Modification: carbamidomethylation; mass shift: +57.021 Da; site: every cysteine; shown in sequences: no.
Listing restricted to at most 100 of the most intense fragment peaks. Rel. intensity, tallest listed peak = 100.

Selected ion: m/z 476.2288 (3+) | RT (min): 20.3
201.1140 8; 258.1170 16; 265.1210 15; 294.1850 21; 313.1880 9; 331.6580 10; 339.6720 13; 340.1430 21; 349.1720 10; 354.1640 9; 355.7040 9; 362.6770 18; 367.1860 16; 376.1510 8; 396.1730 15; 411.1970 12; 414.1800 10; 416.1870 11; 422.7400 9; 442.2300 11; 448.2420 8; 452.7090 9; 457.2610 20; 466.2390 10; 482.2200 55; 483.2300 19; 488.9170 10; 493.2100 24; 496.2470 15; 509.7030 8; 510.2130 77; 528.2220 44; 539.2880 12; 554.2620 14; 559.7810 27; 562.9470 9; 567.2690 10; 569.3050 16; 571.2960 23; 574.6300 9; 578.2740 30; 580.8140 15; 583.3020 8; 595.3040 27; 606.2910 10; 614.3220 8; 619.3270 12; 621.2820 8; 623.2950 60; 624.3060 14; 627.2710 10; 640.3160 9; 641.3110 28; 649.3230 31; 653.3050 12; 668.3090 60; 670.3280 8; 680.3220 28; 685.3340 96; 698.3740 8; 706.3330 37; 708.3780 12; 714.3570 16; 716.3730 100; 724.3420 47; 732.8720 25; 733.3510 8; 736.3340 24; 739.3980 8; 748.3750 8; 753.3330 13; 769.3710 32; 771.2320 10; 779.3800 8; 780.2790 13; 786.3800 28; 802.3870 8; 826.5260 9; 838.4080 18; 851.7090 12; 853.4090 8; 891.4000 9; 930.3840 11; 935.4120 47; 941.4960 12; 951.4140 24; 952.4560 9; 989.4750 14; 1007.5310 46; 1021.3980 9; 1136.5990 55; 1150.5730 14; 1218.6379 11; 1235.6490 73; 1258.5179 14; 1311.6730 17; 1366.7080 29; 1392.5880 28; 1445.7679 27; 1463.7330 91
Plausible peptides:
1) EFHNLTNNYFK	very high, 99%
Mods: none
Chemical formula: C66H91N17O19
Theoretical neutral mass: 1425.6677 Da
Backbone bonds with an ion: 8 of 10
Precursor neutral mass: 1425.665 Da
Peak assignments: 294.1850 y2, 362.6770 b6-H2O^2, 396.1730 b3-H2O, 414.1800 b3, 493.2100 internal-TNNY, 510.2130 b4-H2O, 528.2220 b4, 554.2620 y4-NH3, 567.2690 y9-NH3^2, 571.2960 y4, 623.2950 b5-H2O, 640.3160 y10-H2O^2, 641.3110 b5, 649.3230 y10^2, 668.3090 y5-NH3, 685.3340 y5, 724.3420 b6-H2O, 769.3710 y6-NH3, 786.3800 y6, 1150.5730 y9
Probable co-eluting peptide: ALQEPMVEYKPSFHTK/4 at m/z 477.00, with 313.1880 b3, 442.2300 b4, 539.2880 b5, 619.3270 y5, 670.3280 b6, 716.3730 y6, 1007.5310 y8, 1235.6490 y10

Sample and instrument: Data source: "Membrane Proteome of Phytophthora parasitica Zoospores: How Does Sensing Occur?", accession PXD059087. Species: Phytophthora nicotianae. The sample: material: zoospore flagella membrane fraction; time: zoospore stage; medium: V8 liquid medium, then 2% water agar for 7 days, zoospores released in water; extract: membrane-enriched (Mem-PER), SDS-PAGE gel band in-gel tryptic digest. Protease: trypsin. Instrument = timsTOF Pro.